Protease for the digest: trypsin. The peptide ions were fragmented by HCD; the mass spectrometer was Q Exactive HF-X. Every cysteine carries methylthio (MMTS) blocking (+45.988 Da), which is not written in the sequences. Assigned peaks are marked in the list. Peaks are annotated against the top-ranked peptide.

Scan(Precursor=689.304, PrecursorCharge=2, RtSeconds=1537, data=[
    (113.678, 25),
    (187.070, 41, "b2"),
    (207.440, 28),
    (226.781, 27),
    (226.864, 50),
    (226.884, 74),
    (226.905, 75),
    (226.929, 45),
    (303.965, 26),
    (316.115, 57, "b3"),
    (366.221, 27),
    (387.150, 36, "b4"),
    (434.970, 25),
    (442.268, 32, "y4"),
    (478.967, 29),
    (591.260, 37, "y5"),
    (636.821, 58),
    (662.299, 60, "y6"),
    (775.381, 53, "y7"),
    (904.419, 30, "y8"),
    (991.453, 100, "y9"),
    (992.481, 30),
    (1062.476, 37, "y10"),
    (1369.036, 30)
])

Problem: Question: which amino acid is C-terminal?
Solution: Lysine, K.

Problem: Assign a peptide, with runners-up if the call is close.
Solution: ADEASELACPTPK
Confidence in the match: confident